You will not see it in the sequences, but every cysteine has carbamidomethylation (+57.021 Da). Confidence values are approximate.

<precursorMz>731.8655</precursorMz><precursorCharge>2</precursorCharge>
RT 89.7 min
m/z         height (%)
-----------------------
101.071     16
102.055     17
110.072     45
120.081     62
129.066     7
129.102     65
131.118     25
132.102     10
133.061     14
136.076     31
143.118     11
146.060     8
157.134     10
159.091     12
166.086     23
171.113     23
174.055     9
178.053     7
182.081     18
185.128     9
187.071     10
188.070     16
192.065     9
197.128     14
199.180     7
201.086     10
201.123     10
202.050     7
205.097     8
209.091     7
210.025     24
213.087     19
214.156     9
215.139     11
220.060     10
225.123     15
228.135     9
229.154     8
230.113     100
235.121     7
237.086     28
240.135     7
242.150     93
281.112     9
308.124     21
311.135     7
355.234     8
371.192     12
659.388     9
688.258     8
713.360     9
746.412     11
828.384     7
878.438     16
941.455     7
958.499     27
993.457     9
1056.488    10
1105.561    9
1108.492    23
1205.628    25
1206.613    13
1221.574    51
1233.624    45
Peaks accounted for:
166.086  y1 +F
281.112  y2 +D
878.438  y8
993.457  y9 +N[Deamidated]
1108.492  y10 +D
1221.574  y11 +I
242.150  b2 +LQ
355.234  b3 +I
225.123  b2-NH3
214.156  a2
371.192  internal-LAAD
101.071  immonium Q
120.081  immonium F
Proposed peptides: {"LQIDN[Deamidated]ARLAADDF": 0.90}
Mods: deamidation on N5; Calculated monoisotopic mass: 1461.7100 Da; Share of listed intensity explained: 29%; Bond coverage: 6 of 12

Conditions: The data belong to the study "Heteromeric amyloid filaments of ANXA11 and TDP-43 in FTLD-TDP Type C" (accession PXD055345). The analysed material came from Homo sapiens. The proteins had been digested by chymotrypsin. Instrument: Q Exactive Plus; fragmentation: HCD.